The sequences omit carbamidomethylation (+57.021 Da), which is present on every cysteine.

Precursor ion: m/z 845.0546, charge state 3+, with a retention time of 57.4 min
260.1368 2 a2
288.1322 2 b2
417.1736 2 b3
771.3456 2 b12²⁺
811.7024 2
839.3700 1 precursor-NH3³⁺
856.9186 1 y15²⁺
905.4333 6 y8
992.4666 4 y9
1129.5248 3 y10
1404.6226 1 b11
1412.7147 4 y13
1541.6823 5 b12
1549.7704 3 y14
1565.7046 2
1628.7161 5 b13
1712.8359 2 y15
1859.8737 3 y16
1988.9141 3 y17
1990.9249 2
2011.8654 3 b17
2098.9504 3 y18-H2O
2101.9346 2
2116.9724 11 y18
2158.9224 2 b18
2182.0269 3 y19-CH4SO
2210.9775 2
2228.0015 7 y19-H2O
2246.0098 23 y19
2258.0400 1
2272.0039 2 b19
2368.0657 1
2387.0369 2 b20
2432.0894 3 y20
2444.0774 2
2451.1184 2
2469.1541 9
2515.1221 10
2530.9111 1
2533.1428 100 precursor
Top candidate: TWEQEM(ox)YHGLIHSPGNDFIDK
Match probability: 99%
Mods: oxidation on M6
Calculated mass: 2532.1380 Da
Precursor mass error: +1.6 ppm
Backbone bonds with an ion: 15 of 20
Precursor neutral mass: 2532.142 Da

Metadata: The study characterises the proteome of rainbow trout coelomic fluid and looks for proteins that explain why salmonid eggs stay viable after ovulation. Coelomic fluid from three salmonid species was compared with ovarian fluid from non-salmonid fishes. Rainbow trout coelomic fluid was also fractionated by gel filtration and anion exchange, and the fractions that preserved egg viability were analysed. The proteins had been digested by trypsin. Mass spectrometer: timsTOF Pro.